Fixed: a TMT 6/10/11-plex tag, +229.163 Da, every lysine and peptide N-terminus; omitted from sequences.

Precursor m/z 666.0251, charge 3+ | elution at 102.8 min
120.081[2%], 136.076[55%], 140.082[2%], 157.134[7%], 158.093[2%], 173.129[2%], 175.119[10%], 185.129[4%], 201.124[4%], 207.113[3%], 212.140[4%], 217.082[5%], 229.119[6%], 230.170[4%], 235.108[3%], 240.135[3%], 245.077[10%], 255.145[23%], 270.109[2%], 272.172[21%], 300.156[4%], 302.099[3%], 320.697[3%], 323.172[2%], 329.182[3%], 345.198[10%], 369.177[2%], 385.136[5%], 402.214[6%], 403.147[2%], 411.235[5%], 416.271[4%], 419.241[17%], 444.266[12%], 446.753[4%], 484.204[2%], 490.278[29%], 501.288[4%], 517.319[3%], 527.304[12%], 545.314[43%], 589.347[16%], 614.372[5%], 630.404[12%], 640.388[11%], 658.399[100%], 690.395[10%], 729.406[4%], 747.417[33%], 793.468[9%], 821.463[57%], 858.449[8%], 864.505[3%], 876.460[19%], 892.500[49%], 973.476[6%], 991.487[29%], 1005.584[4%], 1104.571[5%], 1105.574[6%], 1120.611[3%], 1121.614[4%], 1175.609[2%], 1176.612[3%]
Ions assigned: 175.12: y1 +R, 272.17: y2 +P, 419.24: y3 +F, 490.28: y4 +A, 589.35: y5 +V, 690.40: y6 +T, 747.42: y7 +G, 876.46: y8 +E, 991.49: y9 +D, 1104.57: y10 +I, 1175.61: y11 +A, 345.20: b1 +D, 444.27: b2 +V, 545.31: b3 +T, 658.40: b4 +L, 821.46: b5 +Y, 892.50: b6 +A, 1005.58: b7 +I, 1120.61: b8 +D, 158.09: y1-NH3, 255.15: y2-NH3, 402.21: y3-NH3, 729.41: y7-H2O, 858.45: y8-H2O, 973.48: y9-H2O, 527.30: b3-H2O, 640.39: b4-H2O, 416.27: a2, 517.32: a3, 630.40: a4, 793.47: a5, 864.51: a6, 157.13: internal-AI-CO, 173.13: internal-VT-CO, 185.13: internal-AI, 201.12: internal-VT, 207.11: internal-YA-CO, 217.08: internal-DE-CO, 229.12: internal-ID, 235.11: internal-YA, 245.08: internal-DE, 300.16: internal-AID, 302.10: internal-DEG, 329.18: internal-GTVA, 403.15: internal-DEGT, 120.08: F immonium, 136.08: Y immonium, 230.17: tag ion, 1105.57: y10 M+1, 1121.61: b8 M+1, 1176.61: y11 M+1
Matches:
1. DVTLYAIDEGTVAFPR (prob. 99%)
Modifications: only the fixed ones | Molecular formula: C88[13C]4H143N20[15N]O28 | Calculated mass: 1995.0516 Da | Precursor mass error: +0.9 ppm | Bond coverage: 15 of 15 | Protein's organism: Drosophila melanogaster | Measured neutral mass: 1995.053 Da | Residues the ladder does not order: none

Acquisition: The sample under study is from Drosophila melanogaster. Protein digestion was performed with trypsin. Instrument and fragmentation method: Orbitrap Fusion, HCD.